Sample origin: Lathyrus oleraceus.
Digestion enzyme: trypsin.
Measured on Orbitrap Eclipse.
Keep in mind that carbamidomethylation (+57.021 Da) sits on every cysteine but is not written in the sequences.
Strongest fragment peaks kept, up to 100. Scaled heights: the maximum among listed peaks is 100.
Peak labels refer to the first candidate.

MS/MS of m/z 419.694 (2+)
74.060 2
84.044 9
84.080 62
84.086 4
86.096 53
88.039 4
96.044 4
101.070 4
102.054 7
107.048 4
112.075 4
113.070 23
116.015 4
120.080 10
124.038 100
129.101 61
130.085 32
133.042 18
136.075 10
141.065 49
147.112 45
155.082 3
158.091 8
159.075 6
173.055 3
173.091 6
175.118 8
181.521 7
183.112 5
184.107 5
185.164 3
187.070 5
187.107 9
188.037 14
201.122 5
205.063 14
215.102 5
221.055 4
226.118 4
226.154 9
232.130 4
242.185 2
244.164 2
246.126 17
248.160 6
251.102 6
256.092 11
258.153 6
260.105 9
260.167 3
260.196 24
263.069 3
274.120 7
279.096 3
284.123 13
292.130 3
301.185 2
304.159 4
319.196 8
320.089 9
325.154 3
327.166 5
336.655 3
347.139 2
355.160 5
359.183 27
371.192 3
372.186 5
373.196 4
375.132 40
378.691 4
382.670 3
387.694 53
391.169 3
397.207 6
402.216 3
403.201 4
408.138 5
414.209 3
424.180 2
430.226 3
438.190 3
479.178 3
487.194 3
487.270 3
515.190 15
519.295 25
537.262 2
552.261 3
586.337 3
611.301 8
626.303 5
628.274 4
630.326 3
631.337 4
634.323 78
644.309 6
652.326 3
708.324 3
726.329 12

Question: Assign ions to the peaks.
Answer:
- 84.080: imm K-NH3
- 86.096: imm L/I
- 88.039: imm D
- 129.101: y(1)-H2O
- 130.085: y(1)-NH3
- 133.042: imm C(cam)
- 141.065: b(2)-CH4SO
- 147.112: y(1)
- 205.063: b(2)
- 242.185: y(2)-H2O
- 256.092: b(3)-CH4SO
- 260.196: y(2)
- 320.089: b(3)
- 355.160: b(4)-CH4SO
- 375.132: int DVC
- 382.670: y(6)-NH3++
- 387.694: parent-CH4SO++
- 402.216: y(3)-H2O
- 403.201: y(3)-NH3
- 515.190: b(5)-CH4SO
- 519.295: y(4)
- 628.274: b(6)-CH4SO
- 634.323: y(5)

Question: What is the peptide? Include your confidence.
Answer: GM[Oxidation]DVCIK (90%)